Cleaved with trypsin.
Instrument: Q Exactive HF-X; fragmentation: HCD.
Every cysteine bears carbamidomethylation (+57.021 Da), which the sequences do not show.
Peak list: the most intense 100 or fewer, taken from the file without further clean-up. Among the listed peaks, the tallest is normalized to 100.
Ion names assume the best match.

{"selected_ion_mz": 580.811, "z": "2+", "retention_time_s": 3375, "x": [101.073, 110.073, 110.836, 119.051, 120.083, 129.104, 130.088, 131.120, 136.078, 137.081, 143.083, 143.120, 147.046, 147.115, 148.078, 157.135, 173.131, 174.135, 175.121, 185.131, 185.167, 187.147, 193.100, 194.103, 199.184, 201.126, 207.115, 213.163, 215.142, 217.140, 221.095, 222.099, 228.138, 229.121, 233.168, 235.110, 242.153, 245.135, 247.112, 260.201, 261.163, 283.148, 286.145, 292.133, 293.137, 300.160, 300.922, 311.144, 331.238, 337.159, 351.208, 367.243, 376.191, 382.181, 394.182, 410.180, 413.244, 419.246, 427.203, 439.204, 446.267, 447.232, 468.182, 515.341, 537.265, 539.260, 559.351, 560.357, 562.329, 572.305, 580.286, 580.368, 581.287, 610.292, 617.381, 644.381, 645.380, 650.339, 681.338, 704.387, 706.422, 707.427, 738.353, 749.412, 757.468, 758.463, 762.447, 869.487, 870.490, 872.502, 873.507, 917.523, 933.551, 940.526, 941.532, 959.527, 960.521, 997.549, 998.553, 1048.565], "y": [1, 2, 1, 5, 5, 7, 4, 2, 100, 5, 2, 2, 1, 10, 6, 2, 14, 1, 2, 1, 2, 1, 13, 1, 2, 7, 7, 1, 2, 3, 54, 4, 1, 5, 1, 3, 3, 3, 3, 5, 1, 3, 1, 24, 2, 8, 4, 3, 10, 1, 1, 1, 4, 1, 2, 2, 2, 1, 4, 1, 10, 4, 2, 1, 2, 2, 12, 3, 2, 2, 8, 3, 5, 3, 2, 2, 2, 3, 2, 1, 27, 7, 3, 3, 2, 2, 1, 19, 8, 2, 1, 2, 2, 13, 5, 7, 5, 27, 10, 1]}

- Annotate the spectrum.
  - 147.115: y1
- 260.201: y2
- 331.238: y3
- 446.267: y4
- 559.351: y5
- 706.422: y6
- 869.487: y7
- 940.526: y8
- 997.549: y9
- 221.095: b2
- 292.133: b3
- 129.104: y1-H2O
- 130.088: y1-NH3
- 193.100: a2
- 157.135: int AL-CO
- 185.131: int AL
- 201.126: int LD-CO
- 207.115: int AY-CO
- 229.121: int LD
- 233.168: int FL-CO
- 235.110: int AY
- 261.163: int FL
- 283.148: int YF-CO
- 300.160: int LDA
- 311.144: int YF
- 376.191: int FLD
- 382.181: int AYF
- 413.244: int LDAL
- 439.204: int GAYF
- 447.232: int FLDA
- 539.260: int YFLD
- 120.083: F immonium
- 136.078: Y immonium
- 137.081: Y immonium M+1
- 194.103: a2 M+1
- 222.099: b2 M+1
- 293.137: b3 M+1
- 560.357: y5 M+1
- 707.427: y6 M+1
- 870.490: y7 M+1
- 941.532: y8 M+1
- 998.553: y9 M+1

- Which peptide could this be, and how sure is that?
  YGAYFLDALK (very strong, 99%)